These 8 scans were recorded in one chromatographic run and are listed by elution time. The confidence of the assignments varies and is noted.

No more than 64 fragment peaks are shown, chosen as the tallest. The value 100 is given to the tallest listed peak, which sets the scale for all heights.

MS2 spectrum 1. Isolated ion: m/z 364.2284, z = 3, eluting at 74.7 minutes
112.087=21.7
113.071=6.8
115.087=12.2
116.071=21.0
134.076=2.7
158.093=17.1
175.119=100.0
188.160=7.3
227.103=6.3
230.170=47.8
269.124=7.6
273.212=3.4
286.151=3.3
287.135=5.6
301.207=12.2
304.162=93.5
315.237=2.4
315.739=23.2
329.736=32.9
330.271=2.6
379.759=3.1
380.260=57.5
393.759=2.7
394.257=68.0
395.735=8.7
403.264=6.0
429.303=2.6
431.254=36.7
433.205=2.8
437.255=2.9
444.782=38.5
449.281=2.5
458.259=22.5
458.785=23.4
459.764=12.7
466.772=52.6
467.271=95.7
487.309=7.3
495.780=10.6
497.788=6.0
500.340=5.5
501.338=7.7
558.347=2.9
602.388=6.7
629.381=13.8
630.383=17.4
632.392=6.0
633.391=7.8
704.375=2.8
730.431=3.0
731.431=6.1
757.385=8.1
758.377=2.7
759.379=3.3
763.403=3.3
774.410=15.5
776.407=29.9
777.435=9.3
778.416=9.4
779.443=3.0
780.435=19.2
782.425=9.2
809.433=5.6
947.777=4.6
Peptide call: unidentified
Measured neutral mass: 1089.663 Da

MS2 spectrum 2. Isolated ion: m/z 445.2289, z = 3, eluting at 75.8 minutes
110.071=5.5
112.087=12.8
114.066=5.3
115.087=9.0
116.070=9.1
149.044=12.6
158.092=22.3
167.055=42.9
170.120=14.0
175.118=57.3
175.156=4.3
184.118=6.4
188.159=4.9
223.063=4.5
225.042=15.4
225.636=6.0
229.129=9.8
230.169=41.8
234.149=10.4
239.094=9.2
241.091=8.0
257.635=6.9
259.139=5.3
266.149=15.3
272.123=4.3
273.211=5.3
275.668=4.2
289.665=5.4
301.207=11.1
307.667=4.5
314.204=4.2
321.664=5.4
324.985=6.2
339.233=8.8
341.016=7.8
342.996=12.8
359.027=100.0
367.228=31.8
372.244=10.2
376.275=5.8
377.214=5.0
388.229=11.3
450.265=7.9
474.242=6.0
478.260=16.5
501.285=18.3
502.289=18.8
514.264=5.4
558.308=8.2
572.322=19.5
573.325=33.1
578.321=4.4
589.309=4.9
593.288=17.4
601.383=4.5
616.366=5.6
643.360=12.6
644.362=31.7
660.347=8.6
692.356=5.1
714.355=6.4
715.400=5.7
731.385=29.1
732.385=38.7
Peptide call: (+229.16)-HM(+15.99)QVDTTTR (0.95)
Calculated mass: 1332.6659 Da; Precursor mass error: -0.8 ppm; Explained intensity: 30%; Measured neutral mass: 1332.665 Da
Annotated peaks:
110.071=5.5 (H immonium)
112.087=12.8 (R-NH3 immonium)
114.066=5.3 (n/a)
115.087=9.0 (n/a)
116.070=9.1 (n/a)
149.044=12.6 (n/a)
158.092=22.3 (y1-NH3)
167.055=42.9 (n/a)
170.120=14.0 (n/a)
175.118=57.3 (y1)
175.156=4.3 (n/a)
184.118=6.4 (b1++)
188.159=4.9 (n/a)
223.063=4.5 (n/a)
225.042=15.4 (n/a)
225.636=6.0 (n/a)
229.129=9.8 (n/a)
230.169=41.8 (whole tag)
234.149=10.4 (n/a)
239.094=9.2 (n/a)
241.091=8.0 (n/a)
257.635=6.9 (b2++)
259.139=5.3 (y2-NH3)
266.149=15.3 (n/a)
272.123=4.3 (n/a)
273.211=5.3 (n/a)
275.668=4.2 (n/a)
289.665=5.4 (n/a)
301.207=11.1 (n/a)
307.667=4.5 (n/a)
314.204=4.2 (n/a)
321.664=5.4 (b3++)
324.985=6.2 (n/a)
339.233=8.8 (a1)
341.016=7.8 (n/a)
342.996=12.8 (n/a)
359.027=100.0 (n/a)
367.228=31.8 (b1)
372.244=10.2 (n/a)
376.275=5.8 (n/a)
377.214=5.0 (y3)
388.229=11.3 (n/a)
450.265=7.9 (b2-CH4SO)
474.242=6.0 (n/a)
478.260=16.5 (y4)
501.285=18.3 (n/a)
502.289=18.8 (n/a)
514.264=5.4 (b2)
558.308=8.2 (n/a)
572.322=19.5 (n/a)
573.325=33.1 (n/a)
578.321=4.4 (b3-CH4SO)
589.309=4.9 (n/a)
593.288=17.4 (y5)
601.383=4.5 (n/a)
616.366=5.6 (n/a)
643.360=12.6 (n/a)
644.362=31.7 (n/a)
660.347=8.6 (n/a)
692.356=5.1 (y6)
714.355=6.4 (n/a)
715.400=5.7 (n/a)
731.385=29.1 (n/a)
732.385=38.7 (n/a)

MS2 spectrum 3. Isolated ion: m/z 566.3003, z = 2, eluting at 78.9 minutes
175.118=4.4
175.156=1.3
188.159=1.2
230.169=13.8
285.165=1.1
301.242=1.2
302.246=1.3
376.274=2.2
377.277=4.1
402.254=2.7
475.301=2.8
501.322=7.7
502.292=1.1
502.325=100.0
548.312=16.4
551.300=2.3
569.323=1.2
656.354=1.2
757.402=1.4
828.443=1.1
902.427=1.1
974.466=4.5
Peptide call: (+229.16)-GGPQSTAER (0.90)
Calculated mass: 1130.5883 Da; Precursor mass error: -2.0 ppm; Explained intensity: 13%; Measured neutral mass: 1130.586 Da
Annotated peaks:
175.118=4.4 (y1)
175.156=1.3 (n/a)
188.159=1.2 (n/a)
230.169=13.8 (whole tag)
285.165=1.1 (n/a)
301.242=1.2 (n/a)
302.246=1.3 (n/a)
376.274=2.2 (n/a)
377.277=4.1 (n/a)
402.254=2.7 (n/a)
475.301=2.8 (n/a)
501.322=7.7 (n/a)
502.292=1.1 (n/a)
502.325=100.0 (n/a)
548.312=16.4 (n/a)
551.300=2.3 (n/a)
569.323=1.2 (b4)
656.354=1.2 (b5)
757.402=1.4 (b6)
828.443=1.1 (b7)
902.427=1.1 (n/a)
974.466=4.5 (n/a)

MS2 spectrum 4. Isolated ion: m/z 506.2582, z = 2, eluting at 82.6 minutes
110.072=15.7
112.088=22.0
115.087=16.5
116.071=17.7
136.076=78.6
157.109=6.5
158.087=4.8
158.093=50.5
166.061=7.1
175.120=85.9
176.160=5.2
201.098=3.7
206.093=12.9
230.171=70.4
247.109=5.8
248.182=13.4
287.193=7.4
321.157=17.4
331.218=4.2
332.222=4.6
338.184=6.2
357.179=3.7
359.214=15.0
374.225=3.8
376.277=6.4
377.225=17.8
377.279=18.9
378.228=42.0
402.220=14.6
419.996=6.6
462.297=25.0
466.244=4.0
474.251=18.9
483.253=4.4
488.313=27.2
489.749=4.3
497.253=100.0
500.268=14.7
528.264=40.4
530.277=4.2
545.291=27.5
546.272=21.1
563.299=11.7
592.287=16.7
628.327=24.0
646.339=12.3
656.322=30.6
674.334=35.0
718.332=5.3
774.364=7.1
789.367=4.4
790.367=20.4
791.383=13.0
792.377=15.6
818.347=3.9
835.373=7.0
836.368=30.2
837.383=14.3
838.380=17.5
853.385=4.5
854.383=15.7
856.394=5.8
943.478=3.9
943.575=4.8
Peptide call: no confident match
Measured neutral mass: 1010.502 Da

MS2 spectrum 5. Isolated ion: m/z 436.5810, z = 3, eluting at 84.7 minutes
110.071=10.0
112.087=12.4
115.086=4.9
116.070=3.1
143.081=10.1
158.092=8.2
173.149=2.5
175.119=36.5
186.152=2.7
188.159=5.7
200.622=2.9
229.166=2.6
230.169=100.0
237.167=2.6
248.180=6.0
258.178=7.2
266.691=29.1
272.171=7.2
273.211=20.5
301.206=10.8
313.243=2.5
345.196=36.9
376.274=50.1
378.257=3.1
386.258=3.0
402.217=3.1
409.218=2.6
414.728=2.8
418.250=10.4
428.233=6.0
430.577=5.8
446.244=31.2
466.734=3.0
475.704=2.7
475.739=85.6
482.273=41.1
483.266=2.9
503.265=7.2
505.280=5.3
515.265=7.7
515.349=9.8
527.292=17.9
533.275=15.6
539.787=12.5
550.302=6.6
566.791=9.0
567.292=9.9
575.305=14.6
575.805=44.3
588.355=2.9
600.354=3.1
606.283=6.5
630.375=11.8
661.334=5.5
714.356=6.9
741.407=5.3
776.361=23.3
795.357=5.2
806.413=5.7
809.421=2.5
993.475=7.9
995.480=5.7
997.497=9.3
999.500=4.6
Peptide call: (+229.16)-DTSQDRK(+229.16) (0.90)
Calculated mass: 1306.7247 Da; Precursor mass error: -2.7 ppm; Explained intensity: 49%; Measured neutral mass: 1306.721 Da
Annotated peaks:
110.071=10.0 (n/a)
112.087=12.4 (R-NH3 immonium)
115.086=4.9 (n/a)
116.070=3.1 (n/a)
143.081=10.1 (n/a)
158.092=8.2 (n/a)
173.149=2.5 (n/a)
175.119=36.5 (n/a)
186.152=2.7 (n/a)
188.159=5.7 (n/a)
200.622=2.9 (n/a)
229.166=2.6 (n/a)
230.169=100.0 (whole tag)
237.167=2.6 (n/a)
248.180=6.0 (n/a)
258.178=7.2 (y2-NH3++)
266.691=29.1 (y2++)
272.171=7.2 (n/a)
273.211=20.5 (n/a)
301.206=10.8 (n/a)
313.243=2.5 (n/a)
345.196=36.9 (b1)
376.274=50.1 (y1)
378.257=3.1 (n/a)
386.258=3.0 (n/a)
402.217=3.1 (n/a)
409.218=2.6 (n/a)
414.728=2.8 (n/a)
418.250=10.4 (a2)
428.233=6.0 (b2-H2O)
430.577=5.8 (p-H2O+++)
446.244=31.2 (b2)
466.734=3.0 (b6++)
475.704=2.7 (n/a)
475.739=85.6 (n/a)
482.273=41.1 (y6++)
483.266=2.9 (n/a)
503.265=7.2 (n/a)
505.280=5.3 (a3)
515.265=7.7 (b3-H2O)
515.349=9.8 (y2-NH3)
527.292=17.9 (n/a)
533.275=15.6 (b3)
539.787=12.5 (n/a)
550.302=6.6 (n/a)
566.791=9.0 (n/a)
567.292=9.9 (n/a)
575.305=14.6 (n/a)
575.805=44.3 (n/a)
588.355=2.9 (n/a)
600.354=3.1 (n/a)
606.283=6.5 (n/a)
630.375=11.8 (y3-NH3)
661.334=5.5 (b4)
714.356=6.9 (n/a)
741.407=5.3 (n/a)
776.361=23.3 (b5)
795.357=5.2 (n/a)
806.413=5.7 (n/a)
809.421=2.5 (n/a)
993.475=7.9 (n/a)
995.480=5.7 (n/a)
997.497=9.3 (n/a)
999.500=4.6 (n/a)

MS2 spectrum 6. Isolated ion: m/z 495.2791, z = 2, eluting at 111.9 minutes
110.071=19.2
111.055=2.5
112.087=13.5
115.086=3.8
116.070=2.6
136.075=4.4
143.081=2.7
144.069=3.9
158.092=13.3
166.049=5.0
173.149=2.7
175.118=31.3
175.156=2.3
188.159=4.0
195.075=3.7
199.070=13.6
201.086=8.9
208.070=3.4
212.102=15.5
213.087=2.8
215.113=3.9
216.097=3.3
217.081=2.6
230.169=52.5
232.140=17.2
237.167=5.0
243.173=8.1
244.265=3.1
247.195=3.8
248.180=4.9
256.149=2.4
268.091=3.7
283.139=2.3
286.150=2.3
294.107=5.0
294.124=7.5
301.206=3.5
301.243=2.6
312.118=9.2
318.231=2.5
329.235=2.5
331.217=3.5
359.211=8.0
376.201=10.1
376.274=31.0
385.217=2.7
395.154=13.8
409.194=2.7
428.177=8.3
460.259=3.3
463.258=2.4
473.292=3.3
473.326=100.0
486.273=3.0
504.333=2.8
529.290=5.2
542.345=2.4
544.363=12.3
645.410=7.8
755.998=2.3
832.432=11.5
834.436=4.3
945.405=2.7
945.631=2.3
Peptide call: none found
Measured neutral mass: 988.544 Da

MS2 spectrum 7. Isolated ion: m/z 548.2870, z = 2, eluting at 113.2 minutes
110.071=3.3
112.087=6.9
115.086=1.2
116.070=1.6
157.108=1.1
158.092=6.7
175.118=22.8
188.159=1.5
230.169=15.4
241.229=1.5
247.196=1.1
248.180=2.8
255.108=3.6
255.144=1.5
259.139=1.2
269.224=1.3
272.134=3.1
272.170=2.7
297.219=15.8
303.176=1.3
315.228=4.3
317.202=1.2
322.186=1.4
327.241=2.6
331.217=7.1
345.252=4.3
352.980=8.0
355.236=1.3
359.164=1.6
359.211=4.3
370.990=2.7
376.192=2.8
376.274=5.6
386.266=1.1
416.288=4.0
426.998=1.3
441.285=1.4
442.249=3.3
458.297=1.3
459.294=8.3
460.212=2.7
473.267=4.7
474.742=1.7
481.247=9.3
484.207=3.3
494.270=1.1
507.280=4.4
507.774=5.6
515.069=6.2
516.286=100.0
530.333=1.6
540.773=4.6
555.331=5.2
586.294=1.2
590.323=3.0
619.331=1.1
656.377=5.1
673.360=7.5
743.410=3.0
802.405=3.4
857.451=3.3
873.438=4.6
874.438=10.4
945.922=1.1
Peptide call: (+229.16)-EM(+15.99)LTSNR (0.65)
Measured neutral mass: 1094.559 Da
Annotated peaks:
110.071=3.3 (n/a)
112.087=6.9 (R-NH3 immonium)
115.086=1.2 (n/a)
116.070=1.6 (n/a)
157.108=1.1 (y1-H2O)
158.092=6.7 (y1-NH3)
175.118=22.8 (y1)
188.159=1.5 (n/a)
230.169=15.4 (whole tag)
241.229=1.5 (n/a)
247.196=1.1 (n/a)
248.180=2.8 (n/a)
255.108=3.6 (n/a)
255.144=1.5 (n/a)
259.139=1.2 (n/a)
269.224=1.3 (n/a)
272.134=3.1 (y2-NH3)
272.170=2.7 (n/a)
297.219=15.8 (n/a)
303.176=1.3 (n/a)
315.228=4.3 (n/a)
317.202=1.2 (n/a)
322.186=1.4 (n/a)
327.241=2.6 (n/a)
331.217=7.1 (a1)
345.252=4.3 (n/a)
352.980=8.0 (n/a)
355.236=1.3 (n/a)
359.164=1.6 (y3-NH3)
359.211=4.3 (b1)
370.990=2.7 (n/a)
376.192=2.8 (y3)
376.274=5.6 (n/a)
386.266=1.1 (n/a)
416.288=4.0 (n/a)
426.998=1.3 (n/a)
441.285=1.4 (n/a)
442.249=3.3 (b2-CH4SO)
458.297=1.3 (n/a)
459.294=8.3 (n/a)
460.212=2.7 (y4-NH3)
473.267=4.7 (n/a)
474.742=1.7 (n/a)
481.247=9.3 (n/a)
484.207=3.3 (n/a)
494.270=1.1 (n/a)
507.280=4.4 (n/a)
507.774=5.6 (n/a)
515.069=6.2 (n/a)
516.286=100.0 (p-CH4SO++)
530.333=1.6 (n/a)
540.773=4.6 (n/a)
555.331=5.2 (b3-CH4SO)
586.294=1.2 (n/a)
590.323=3.0 (y5)
619.331=1.1 (b3)
656.377=5.1 (b4-CH4SO)
673.360=7.5 (y6-CH4SO)
743.410=3.0 (b5-CH4SO)
802.405=3.4 (n/a)
857.451=3.3 (b6-CH4SO)
873.438=4.6 (n/a)
874.438=10.4 (n/a)
945.922=1.1 (n/a)

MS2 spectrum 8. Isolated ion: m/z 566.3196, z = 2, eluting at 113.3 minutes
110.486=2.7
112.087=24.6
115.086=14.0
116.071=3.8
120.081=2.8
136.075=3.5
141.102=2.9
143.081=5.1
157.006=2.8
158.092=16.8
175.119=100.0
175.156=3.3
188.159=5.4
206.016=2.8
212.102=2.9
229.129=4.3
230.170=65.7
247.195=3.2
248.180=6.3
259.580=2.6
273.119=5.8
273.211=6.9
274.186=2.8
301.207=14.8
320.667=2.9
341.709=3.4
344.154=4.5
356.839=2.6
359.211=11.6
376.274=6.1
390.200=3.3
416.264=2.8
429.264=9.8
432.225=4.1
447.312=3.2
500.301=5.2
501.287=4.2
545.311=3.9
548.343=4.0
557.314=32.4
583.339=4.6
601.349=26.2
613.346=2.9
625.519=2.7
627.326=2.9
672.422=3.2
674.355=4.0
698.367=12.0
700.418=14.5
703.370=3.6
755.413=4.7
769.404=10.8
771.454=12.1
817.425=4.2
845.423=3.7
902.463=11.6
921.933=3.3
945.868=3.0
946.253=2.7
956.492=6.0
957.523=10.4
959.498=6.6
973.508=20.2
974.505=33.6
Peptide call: (+229.16)-AQATVAADR (0.85)
Calculated mass: 1130.6247 Da; Precursor mass error: -0.0 ppm; Explained intensity: 61%; Measured neutral mass: 1130.625 Da
Annotated peaks:
110.486=2.7 (n/a)
112.087=24.6 (R-NH3 immonium)
115.086=14.0 (int(AA-CO))
116.071=3.8 (n/a)
120.081=2.8 (n/a)
136.075=3.5 (n/a)
141.102=2.9 (n/a)
143.081=5.1 (int(AA))
157.006=2.8 (n/a)
158.092=16.8 (y1-NH3)
175.119=100.0 (y1)
175.156=3.3 (n/a)
188.159=5.4 (n/a)
206.016=2.8 (n/a)
212.102=2.9 (n/a)
229.129=4.3 (n/a)
230.170=65.7 (whole tag)
247.195=3.2 (n/a)
248.180=6.3 (n/a)
259.580=2.6 (n/a)
273.119=5.8 (y2-NH3)
273.211=6.9 (a1)
274.186=2.8 (n/a)
301.207=14.8 (b1)
320.667=2.9 (n/a)
341.709=3.4 (n/a)
344.154=4.5 (y3-NH3)
356.839=2.6 (n/a)
359.211=11.6 (n/a)
376.274=6.1 (n/a)
390.200=3.3 (n/a)
416.264=2.8 (n/a)
429.264=9.8 (b2)
432.225=4.1 (n/a)
447.312=3.2 (n/a)
500.301=5.2 (b3)
501.287=4.2 (n/a)
545.311=3.9 (n/a)
548.343=4.0 (n/a)
557.314=32.4 (p-H2O++)
583.339=4.6 (b4-H2O)
601.349=26.2 (b4)
613.346=2.9 (n/a)
625.519=2.7 (n/a)
627.326=2.9 (n/a)
672.422=3.2 (a5)
674.355=4.0 (n/a)
698.367=12.0 (n/a)
700.418=14.5 (b5)
703.370=3.6 (y7)
755.413=4.7 (n/a)
769.404=10.8 (n/a)
771.454=12.1 (b6)
817.425=4.2 (n/a)
845.423=3.7 (n/a)
902.463=11.6 (n/a)
921.933=3.3 (n/a)
945.868=3.0 (n/a)
946.253=2.7 (n/a)
956.492=6.0 (n/a)
957.523=10.4 (b8)
959.498=6.6 (n/a)
973.508=20.2 (n/a)
974.505=33.6 (n/a)

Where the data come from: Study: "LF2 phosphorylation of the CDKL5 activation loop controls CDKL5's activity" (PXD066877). The sample is from Chlamydomonas reinhardtii. Experimental condition: method: TMT 6-plex, Q Exactive Plus. For digestion, trypsin was used. The fragmentation method was HCD.